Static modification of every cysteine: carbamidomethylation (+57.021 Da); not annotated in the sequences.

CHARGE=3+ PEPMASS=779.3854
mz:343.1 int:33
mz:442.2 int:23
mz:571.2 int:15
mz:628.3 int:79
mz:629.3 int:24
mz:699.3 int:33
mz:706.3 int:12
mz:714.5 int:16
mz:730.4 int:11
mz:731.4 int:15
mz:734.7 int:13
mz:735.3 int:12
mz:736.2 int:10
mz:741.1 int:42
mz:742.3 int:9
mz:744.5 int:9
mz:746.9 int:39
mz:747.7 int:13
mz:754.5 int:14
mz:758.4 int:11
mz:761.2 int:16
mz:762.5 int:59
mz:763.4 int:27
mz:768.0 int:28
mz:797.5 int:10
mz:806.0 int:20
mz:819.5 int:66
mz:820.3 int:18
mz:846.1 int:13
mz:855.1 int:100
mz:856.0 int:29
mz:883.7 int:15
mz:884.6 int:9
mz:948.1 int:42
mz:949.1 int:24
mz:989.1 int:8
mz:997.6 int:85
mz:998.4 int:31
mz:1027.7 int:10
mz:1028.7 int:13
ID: T[Phospho]ALPTSGSSTGELELLAGEVPAR, probability 20%; or TALPTS[Phospho]GSSTGELELLAGEVPAR, probability 20%; or TALPT[Phospho]SGSSTGELELLAGEVPAR, probability 10%
Same sequence; the site is what is uncertain.
Observed mass: 2335.134 Da
Assigned peaks, taking the likeliest candidate:
mz:343.1 int:33 y3
mz:442.2 int:23 y4
mz:571.2 int:15 y5
mz:628.3 int:79 y6
mz:629.3 int:24 y6 M+1
mz:699.3 int:33 y7
mz:706.3 int:12 b14++
mz:714.5 int:16 ?
mz:730.4 int:11 ?
mz:731.4 int:15 ?
mz:734.7 int:13 ?
mz:735.3 int:12 ?
mz:736.2 int:10 ?
mz:741.1 int:42 ?
mz:742.3 int:9 ?
mz:744.5 int:9 ?
mz:746.9 int:39 precursor-H3PO4+++
mz:747.7 int:13 ?
mz:754.5 int:14 ?
mz:758.4 int:11 ?
mz:761.2 int:16 ?
mz:762.5 int:59 y15-H2O++ or b15++
mz:763.4 int:27 ?
mz:768.0 int:28 ?
mz:797.5 int:10 ?
mz:806.0 int:20 b17-H3PO4++ or y16-H2O++
mz:819.5 int:66 b16++
mz:820.3 int:18 ?
mz:846.1 int:13 b17-H2O++
mz:855.1 int:100 b17++
mz:856.0 int:29 ?
mz:883.7 int:15 b18++
mz:884.6 int:9 ?
mz:948.1 int:42 b19++
mz:949.1 int:24 ?
mz:989.1 int:8 ?
mz:997.6 int:85 b20++
mz:998.4 int:31 ?
mz:1027.7 int:10 ?
mz:1028.7 int:13 ?

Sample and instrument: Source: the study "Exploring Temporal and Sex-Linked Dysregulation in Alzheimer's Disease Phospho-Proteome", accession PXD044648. In terms of species, the sample is from Mus musculus. Recorded for this sample: material: hippocampus; time: 9 months of age; extract: TiO2-enriched phosphopeptides. Proteins were proteolysed with trypsin. Instrument and fragmentation method: LTQ Orbitrap Elite, CID. Low-resolution MS/MS; allow 0.5 m/z on fragment masses.